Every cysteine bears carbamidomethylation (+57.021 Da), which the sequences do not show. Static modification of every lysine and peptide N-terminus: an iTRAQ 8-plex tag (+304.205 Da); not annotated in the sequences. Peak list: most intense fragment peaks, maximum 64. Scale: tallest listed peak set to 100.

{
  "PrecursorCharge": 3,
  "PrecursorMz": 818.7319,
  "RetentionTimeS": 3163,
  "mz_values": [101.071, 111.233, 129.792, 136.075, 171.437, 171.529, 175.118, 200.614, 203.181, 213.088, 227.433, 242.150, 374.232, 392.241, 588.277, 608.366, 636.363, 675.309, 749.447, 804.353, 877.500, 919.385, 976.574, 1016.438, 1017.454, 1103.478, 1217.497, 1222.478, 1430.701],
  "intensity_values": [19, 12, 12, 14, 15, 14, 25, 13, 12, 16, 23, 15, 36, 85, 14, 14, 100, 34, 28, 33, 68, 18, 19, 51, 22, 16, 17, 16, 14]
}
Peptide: SPFLQVFNNSPDESSYYR
Confidence in the match: 0.99
Lower-ranked matches: none close
Modifications: only the fixed ones; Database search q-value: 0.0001; Neutral mass: 2453.174 Da; Order not fixed by the main ion series: P2-F3, F7-N8, S15-Y17
Identified fragments: 101.071 = immonium Q | 136.075 = immonium Y | 175.118 = y1 | 213.088 = internal PD | 242.150 = internal LQ | 392.241 = b1 | 588.277 = y4 | 608.366 = a3 | 636.363 = b3 | 675.309 = y5 | 749.447 = b4 | 804.353 = y6 | 877.500 = b5 | 919.385 = y7 | 976.574 = b6 | 1016.438 = y8 | 1103.478 = y9 | 1217.497 = y10

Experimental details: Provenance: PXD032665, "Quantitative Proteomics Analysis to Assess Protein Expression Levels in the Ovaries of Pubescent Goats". Species: Capra hircus. The digesting enzyme was trypsin. MS/MS acquired on Q Exactive HF.